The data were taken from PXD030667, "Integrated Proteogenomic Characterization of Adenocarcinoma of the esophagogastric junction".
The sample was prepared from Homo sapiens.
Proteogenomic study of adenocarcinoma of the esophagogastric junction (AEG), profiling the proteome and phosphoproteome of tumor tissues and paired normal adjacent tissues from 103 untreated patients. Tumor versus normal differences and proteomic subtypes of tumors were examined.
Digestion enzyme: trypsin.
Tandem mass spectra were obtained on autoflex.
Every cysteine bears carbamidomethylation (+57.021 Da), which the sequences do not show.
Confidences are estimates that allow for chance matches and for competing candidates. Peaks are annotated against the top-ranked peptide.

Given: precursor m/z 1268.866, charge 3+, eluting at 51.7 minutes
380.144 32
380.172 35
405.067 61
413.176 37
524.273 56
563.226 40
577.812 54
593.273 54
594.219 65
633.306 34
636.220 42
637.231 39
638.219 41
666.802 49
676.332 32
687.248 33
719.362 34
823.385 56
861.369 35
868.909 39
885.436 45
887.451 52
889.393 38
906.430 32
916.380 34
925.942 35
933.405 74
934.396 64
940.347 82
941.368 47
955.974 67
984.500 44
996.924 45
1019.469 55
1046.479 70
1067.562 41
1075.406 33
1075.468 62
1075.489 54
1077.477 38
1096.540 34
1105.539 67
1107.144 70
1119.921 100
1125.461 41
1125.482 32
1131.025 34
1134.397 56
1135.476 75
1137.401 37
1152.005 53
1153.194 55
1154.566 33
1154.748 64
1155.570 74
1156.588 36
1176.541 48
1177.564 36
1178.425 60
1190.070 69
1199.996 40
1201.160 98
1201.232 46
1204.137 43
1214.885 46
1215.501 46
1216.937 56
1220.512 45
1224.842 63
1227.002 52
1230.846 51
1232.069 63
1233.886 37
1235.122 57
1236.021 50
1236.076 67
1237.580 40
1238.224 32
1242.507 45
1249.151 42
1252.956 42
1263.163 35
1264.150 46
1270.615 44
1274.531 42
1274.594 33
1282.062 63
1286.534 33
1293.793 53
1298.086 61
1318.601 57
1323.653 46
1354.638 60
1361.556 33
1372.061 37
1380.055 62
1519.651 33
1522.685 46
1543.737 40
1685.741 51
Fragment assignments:
633.306: y5
1075.489: y9
666.802: y11²⁺ +EQ
823.385: y14²⁺ +VVD
1135.476: y20²⁺
1199.996: y21²⁺ +E
1380.055: y25²⁺
636.220: b6
933.405: b9 +PSL
1046.479: b10 +L
593.273: y10-H2O²⁺
1227.002: y22-NH3²⁺
Best candidate: STASECPSLLSTTAEDS[Phospho]LGGDVVDEQGQQEDLEEK
Confidence in the match: 50%
Competing matches: STASECPSLLS[Phospho]TTAEDSLGGDVVDEQGQQEDLEEK [15%]; STASECPSLLSTT[Phospho]AEDSLGGDVVDEQGQQEDLEEK [15%]; STASECPSLLST[Phospho]TAEDSLGGDVVDEQGQQEDLEEK [10%]
Too few site-determining ions to place the modification firmly.
Protein match: Interferon-related developmental regulator 2 (IFRD2, Q12894); Organism: Homo sapiens